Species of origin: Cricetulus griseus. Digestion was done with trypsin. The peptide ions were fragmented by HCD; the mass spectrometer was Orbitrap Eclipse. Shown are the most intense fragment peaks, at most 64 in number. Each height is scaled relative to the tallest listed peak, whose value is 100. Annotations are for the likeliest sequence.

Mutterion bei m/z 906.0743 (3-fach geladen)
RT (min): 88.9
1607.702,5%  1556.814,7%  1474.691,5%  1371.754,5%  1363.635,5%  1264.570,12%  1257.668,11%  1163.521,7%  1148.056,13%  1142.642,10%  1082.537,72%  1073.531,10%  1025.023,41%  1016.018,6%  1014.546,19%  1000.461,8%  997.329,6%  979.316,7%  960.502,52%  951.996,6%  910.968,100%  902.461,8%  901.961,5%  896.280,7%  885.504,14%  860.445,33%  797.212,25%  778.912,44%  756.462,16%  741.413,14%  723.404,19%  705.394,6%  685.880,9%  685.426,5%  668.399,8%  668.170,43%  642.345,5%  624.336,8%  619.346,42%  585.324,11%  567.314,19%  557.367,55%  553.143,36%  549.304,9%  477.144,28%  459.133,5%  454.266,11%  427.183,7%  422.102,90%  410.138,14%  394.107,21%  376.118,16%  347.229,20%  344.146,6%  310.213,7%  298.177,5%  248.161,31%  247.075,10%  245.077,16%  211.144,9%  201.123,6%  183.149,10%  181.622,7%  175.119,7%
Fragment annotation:
248.161	y2 +TK
347.229	y3 +V
557.367	y5 +PI
685.426	y6 +Q
756.462	y7 +A
885.504	y8 +E
1014.546	y9 +E
1142.642	y10 +K
1257.668	y11 +D
685.880	y12++ +L
1556.814	y14 +GE
778.912	y14++
860.445	y15++ +Y
910.968	y16++ +T
960.502	y17++ +V
1025.023	y18++ +E
1082.537	y19++ +D
1148.056	y20++ +M
422.102	b3 +C[Pyro-carbamidomethyl]DY
553.143	b4 +M
668.170	b5 +D
797.212	b6 +E
896.280	b7 +V
997.329	b8 +T
668.399	y6-NH3
901.961	y16-H2O++
902.461	y16-NH3++
951.996	y17-NH3++
1016.018	y18-H2O++
1073.531	y19-H2O++
979.316	b8-H2O
394.107	a3
183.149	int(PI-CO)
201.123	int(VT)
211.144	int(PI)
245.077	int(DE)
247.075	int(MD)
310.213	int(PIV)
344.146	int(DEV)
376.118	int(MDE)
410.138	int(DYM)
Interpretation: C[Pyro-carbamidomethyl]DYMDEVTYGELDKEEAQPIVTK - 70% or something else - 30%